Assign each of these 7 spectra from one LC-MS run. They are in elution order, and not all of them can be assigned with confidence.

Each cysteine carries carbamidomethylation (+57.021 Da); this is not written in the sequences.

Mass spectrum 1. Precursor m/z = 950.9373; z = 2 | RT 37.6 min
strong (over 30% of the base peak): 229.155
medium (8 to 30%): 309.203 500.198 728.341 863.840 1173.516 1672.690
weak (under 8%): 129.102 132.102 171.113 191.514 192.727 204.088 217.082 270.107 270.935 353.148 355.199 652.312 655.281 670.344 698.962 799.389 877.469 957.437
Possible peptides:
1. SEPEKVETGSEPGDTEPL, 0.90
Modifications: none
Taxon: Homo sapiens
Neutral mass: 1899.860 Da
Residues the ladder does not order: S1-E2, P3-V6, T8-G9, S10-E11, P12-E16
Explained peaks: 132.102 y1; 229.155 y2; 728.341 y7; 217.082 b2; 670.344 b6; 799.389 b7; 957.437 b9; 1173.516 b11; 1672.690 b16; 270.107 internal PGD; 355.199 internal PEK; 500.198 internal PGDTE

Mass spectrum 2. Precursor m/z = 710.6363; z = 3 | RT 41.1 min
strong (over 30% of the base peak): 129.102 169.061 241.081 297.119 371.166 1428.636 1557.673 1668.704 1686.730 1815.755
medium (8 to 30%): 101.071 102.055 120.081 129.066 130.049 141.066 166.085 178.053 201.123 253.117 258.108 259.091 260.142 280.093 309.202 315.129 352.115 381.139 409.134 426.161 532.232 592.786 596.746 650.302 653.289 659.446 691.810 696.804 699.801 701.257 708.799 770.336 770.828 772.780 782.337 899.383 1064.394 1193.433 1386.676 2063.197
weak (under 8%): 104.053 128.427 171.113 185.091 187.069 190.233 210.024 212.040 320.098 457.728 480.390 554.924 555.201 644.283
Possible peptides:
1. EGQEEEEDNRDSSMKLSF, 0.99
Modifications: none
Taxon: Homo sapiens
Neutral mass: 2128.887 Da
Residues the ladder does not order: E1-G2, N9-L16
Explained peaks: 166.085 y1; 253.117 y2; 592.786 y10^2; 650.302 y11^2; 1428.636 y12; 1557.673 y13; 1686.730 y14; 1815.755 y15; 187.069 b2; 315.129 b3; 770.336 y13-H2O^2; 770.828 y13-NH3^2; 1668.704 y14-H2O; 899.383 y15-H2O^2; 169.061 b2-H2O; 297.119 b3-H2O; 426.161 b4-H2O; 555.201 b5-H2O; 701.257 b12-NH3^2; 102.055 a1; 201.123 internal LS; 241.081 internal EE-H2O; 258.108 internal QE; 259.091 internal EE; 260.142 internal MK; 101.071 imm(Q); 104.053 imm(M); 120.081 imm(F)

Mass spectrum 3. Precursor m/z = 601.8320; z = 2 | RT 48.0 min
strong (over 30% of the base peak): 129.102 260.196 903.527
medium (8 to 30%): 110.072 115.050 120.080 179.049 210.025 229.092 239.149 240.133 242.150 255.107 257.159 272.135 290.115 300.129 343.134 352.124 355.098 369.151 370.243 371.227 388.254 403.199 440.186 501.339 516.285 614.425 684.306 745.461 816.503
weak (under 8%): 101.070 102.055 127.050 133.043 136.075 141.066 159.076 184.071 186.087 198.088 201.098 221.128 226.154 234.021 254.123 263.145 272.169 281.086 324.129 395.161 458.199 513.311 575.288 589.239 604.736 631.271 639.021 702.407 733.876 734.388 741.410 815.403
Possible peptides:
1. GGGGASAMLIQKL, 0.99
Modifications: none
Taxon: Homo sapiens
Neutral mass: 1201.649 Da
Residues the ladder does not order: K12-L13
Explained peaks: 260.196 y2; 388.254 y3; 501.339 y4; 614.425 y5; 745.461 y6; 816.503 y7; 903.527 y8; 115.050 b2; 229.092 b4; 300.129 b5; 458.199 b7; 589.239 b8; 815.403 b10; 370.243 y3-H2O; 371.227 y3-NH3; 369.151 b6-H2O; 440.186 b7-H2O; 684.306 b9-H2O; 201.098 a4; 272.135 a5; 186.087 internal GGA; 290.115 internal SAM; 403.199 internal SAML; 101.070 imm(Q)

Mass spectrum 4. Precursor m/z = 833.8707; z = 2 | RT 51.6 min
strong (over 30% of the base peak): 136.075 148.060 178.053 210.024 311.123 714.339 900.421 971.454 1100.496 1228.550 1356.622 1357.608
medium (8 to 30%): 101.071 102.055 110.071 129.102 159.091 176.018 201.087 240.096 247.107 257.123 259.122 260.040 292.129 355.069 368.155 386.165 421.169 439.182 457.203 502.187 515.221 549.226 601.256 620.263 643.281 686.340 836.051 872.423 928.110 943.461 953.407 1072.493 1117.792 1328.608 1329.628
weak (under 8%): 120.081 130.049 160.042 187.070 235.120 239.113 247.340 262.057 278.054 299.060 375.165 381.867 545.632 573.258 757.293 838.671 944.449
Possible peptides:
1. DDDRVIWAEQQYE, 0.99
Modifications: none
Taxon: Homo sapiens
Neutral mass: 1665.727 Da
Residues the ladder does not order: D1-R4
Explained peaks: 148.060 y1; 311.123 y2; 439.182 y3; 953.407 y7; 502.187 b4; 601.256 b5; 714.339 b6; 900.421 b7; 971.454 b8; 1100.496 b9; 1228.550 b10; 1356.622 b11; 130.049 y1-H2O; 421.169 y3-H2O; 549.226 y4-H2O; 573.258 a5; 686.340 a6; 872.423 a7; 943.461 a8; 201.087 internal AE; 257.123 internal QQ; 292.129 internal QY; 368.155 internal EQQ-H2O; 386.165 internal EQQ; 457.203 internal AEQQ; 515.221 internal WAEQ; 101.071 imm(Q); 102.055 imm(E); 136.075 imm(Y); 159.091 imm(W)

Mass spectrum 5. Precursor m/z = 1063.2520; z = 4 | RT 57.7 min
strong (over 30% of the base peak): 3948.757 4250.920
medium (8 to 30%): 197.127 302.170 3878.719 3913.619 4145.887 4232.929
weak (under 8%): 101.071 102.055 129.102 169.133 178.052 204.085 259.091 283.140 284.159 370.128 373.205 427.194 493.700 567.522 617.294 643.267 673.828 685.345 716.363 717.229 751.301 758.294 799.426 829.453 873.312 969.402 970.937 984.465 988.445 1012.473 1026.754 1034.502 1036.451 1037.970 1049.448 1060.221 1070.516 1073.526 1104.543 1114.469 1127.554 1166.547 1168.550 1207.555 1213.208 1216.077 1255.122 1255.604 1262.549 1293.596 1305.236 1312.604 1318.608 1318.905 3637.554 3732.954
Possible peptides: unidentified
Neutral mass: 4248.979 Da

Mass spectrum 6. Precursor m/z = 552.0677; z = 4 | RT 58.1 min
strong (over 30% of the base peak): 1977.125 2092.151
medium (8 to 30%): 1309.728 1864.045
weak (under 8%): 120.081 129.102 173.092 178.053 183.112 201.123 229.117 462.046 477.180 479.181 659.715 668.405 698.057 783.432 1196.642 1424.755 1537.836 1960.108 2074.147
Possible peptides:
1. IDLARVLDLGPITRRGAQSPG, 0.90
Modifications: none
Taxon: Homo sapiens
Neutral mass: 2204.242 Da
Residues the ladder does not order: A4-V6, G10-S19, P20-G21
Explained peaks: 173.092 y2; 1196.642 y12; 1309.728 y13; 1424.755 y14; 1537.836 y15; 1864.045 y18; 1977.125 y19; 659.715 y19^3; 2092.151 y20; 698.057 y20^3; 229.117 b2; 668.405 b6; 1960.108 y19-NH3; 2074.147 y20-H2O; 201.123 a2

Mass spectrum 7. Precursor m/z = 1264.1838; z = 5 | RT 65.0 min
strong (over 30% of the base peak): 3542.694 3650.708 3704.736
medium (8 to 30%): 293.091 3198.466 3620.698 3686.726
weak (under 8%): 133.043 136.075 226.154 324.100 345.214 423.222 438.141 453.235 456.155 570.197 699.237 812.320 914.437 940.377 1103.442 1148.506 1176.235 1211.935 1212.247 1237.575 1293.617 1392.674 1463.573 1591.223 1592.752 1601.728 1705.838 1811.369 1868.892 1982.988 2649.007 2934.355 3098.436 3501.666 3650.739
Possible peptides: no reliable match
Neutral mass: 6315.883 Da

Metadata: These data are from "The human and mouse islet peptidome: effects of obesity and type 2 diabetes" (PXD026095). The study covers Homo sapiens and Mus musculus. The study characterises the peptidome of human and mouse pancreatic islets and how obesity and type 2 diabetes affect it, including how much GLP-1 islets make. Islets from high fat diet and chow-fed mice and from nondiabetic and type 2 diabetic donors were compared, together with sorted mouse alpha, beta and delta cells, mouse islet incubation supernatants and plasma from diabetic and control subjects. These are peptides measured without any protease digest. Instrument | Q Exactive.